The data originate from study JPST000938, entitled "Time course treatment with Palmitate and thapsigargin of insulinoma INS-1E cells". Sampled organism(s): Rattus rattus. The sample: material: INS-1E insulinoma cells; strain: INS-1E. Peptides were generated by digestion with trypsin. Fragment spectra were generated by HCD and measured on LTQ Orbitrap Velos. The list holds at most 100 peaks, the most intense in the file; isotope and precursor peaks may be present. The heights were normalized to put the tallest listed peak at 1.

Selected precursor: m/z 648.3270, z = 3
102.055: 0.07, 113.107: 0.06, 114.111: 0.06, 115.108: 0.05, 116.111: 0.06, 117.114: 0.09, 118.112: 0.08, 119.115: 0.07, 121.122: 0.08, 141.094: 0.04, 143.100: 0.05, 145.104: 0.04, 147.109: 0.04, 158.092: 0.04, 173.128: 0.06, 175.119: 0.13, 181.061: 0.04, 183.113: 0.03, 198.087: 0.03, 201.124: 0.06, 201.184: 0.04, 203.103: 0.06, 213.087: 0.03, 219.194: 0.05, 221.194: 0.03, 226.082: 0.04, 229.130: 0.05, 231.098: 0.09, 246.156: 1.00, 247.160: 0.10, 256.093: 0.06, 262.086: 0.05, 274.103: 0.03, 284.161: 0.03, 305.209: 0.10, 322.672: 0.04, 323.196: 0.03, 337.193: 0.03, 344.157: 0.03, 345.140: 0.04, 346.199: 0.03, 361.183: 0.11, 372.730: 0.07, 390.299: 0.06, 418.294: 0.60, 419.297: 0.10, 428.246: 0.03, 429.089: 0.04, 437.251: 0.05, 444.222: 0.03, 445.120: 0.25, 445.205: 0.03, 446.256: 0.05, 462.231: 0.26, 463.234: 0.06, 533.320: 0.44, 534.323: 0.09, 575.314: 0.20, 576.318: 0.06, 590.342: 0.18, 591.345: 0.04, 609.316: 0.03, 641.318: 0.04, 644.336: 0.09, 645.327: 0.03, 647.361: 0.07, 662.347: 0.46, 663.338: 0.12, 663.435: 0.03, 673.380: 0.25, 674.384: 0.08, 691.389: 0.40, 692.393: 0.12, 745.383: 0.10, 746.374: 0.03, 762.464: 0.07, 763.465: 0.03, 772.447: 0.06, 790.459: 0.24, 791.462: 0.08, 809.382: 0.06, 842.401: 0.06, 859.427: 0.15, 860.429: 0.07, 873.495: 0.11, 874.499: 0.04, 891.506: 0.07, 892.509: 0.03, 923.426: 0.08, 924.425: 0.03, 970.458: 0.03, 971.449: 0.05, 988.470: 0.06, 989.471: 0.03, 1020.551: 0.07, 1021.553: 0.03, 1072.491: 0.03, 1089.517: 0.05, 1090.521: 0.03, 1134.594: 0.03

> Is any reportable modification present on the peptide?
Yes. Present: an iTRAQ 8-plex tag on the N-terminus, deamidation on N2 and oxidation on M9.

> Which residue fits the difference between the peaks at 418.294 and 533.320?
A residue mass of 115.027, that of asparagine (N) with deamidation, matches the observed gap of 115.026.

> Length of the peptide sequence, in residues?
Residues: 15.

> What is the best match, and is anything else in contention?
[iTRAQ8plex]-IN[Deamidated]GTVTENM[Oxidation]SLTDAR [0.99]

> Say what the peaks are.
  102.055 immonium E
  113.107 tag reporter
  114.111 tag reporter
  115.108 tag reporter
  116.111 tag reporter
  117.114 tag reporter
  118.112 tag reporter
  119.115 tag reporter
  121.122 tag reporter
  158.092 y1-NH3
  173.128 int TV-CO
  175.119 y1
  183.113 int TV-H2O
  201.124 int TV
  203.103 int TE-CO
  213.087 int TE-H2O
  229.130 y2-NH3
  231.098 int TE
  246.156 y2
  247.160 y2 isotope
  256.093 int N[Deamidated]GT-H2O
  262.086 int NM[Oxidation]
  274.103 int N[Deamidated]GT
  305.209 tag ion
  322.672 y6-H2O++
  344.157 y3-NH3
  345.140 int TEN
  361.183 y3
  390.299 a1
  418.294 b1
  419.297 b1 isotope
  444.222 y4-H2O
  445.205 y4-NH3
  462.231 y4
  463.234 y4 isotope
  533.320 b2
  534.323 b2 isotope
  575.314 y5
  576.318 y5 isotope
  590.342 b3
  591.345 b3 isotope
  644.336 y6-H2O
  662.347 y6
  673.380 b4-H2O
  674.384 b4-H2O isotope
  691.389 b4
  692.393 b4 isotope
  745.383 y7-CH4SO
  746.374 y7-CH4SO isotope
  762.464 a5
  763.465 a5 isotope
  772.447 b5-H2O
  790.459 b5
  791.462 b5 isotope
  809.382 y7
  859.427 y8-CH4SO
  860.429 y8-CH4SO isotope
  873.495 b6-H2O
  874.499 b6-H2O isotope
  891.506 b6
  892.509 b6 isotope
  923.426 y8
  924.425 y8 isotope
  988.470 y9-CH4SO
  989.471 y9-CH4SO isotope
  1020.551 b7
  1021.553 b7 isotope
  1089.517 y10-CH4SO
  1090.521 y10-CH4SO isotope
  1134.594 b8

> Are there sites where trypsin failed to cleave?
No.